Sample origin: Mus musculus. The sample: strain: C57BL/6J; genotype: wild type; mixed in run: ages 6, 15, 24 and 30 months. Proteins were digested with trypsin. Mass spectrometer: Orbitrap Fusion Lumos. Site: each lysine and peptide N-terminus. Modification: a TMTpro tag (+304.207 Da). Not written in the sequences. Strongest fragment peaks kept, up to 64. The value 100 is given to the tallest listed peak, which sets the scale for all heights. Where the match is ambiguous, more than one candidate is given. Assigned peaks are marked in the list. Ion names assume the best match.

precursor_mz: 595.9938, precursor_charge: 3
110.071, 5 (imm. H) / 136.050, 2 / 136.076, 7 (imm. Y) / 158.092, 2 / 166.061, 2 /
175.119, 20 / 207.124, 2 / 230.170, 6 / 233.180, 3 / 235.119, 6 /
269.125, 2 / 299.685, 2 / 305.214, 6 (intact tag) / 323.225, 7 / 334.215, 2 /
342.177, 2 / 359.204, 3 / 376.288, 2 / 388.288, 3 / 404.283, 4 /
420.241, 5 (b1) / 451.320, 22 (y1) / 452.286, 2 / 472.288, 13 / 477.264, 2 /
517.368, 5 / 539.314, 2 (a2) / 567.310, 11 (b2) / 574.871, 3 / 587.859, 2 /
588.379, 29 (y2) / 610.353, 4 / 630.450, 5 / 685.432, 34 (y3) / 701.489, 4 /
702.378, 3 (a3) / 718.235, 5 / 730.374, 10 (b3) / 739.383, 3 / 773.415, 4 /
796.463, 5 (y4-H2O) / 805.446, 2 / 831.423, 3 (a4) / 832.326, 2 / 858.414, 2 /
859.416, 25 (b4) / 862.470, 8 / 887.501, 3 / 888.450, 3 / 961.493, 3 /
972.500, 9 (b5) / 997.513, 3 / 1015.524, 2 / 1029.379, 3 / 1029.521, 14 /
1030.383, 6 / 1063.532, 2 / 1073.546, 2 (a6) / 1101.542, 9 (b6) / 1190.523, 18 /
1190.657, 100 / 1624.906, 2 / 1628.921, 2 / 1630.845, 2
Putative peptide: DFYELEPHK (confident)
Formula: C71[13C]14H126N14[15N]4O23
Theoretical neutral mass: 1784.9594 Da
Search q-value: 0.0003
Neutral mass: 1784.960 Da
Order taken from the database: none